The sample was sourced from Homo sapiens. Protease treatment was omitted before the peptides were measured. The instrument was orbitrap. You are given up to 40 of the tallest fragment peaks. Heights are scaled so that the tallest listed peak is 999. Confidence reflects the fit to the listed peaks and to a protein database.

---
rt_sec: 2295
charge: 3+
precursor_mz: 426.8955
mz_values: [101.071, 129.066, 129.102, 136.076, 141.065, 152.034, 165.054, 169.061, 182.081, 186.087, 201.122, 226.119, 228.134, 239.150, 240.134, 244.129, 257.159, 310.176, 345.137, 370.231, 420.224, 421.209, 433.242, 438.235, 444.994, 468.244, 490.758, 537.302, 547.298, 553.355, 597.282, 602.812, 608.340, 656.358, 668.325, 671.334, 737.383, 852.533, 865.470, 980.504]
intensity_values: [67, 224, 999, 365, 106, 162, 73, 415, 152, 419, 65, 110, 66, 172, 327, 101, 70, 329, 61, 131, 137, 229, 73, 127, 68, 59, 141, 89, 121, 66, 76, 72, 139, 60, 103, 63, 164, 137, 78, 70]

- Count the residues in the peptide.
  11 residues.

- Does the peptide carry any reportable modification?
  No modification to report.

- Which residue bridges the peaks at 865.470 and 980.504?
  The observed gap, 115.034, agrees with the residue mass of aspartate (D), 115.027.

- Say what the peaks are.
  182.081  y1
310.176  y2
438.235  y3
537.302  y4
608.340  y5
737.383  y6
865.470  y7
433.242  y7^2
980.504  y8
490.758  y8^2
547.298  y9^2
186.087  b2
671.334  b6
420.224  y3-H2O
421.209  y3-NH3
602.812  y10-NH3^2
169.061  b2-NH3
228.134  internal-VQ
244.129  internal-DK
257.159  internal-QK
101.071  imm(Q)
136.076  imm(Y)

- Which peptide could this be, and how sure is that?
  GQIDKEAVQKY
Posterior probability: 99%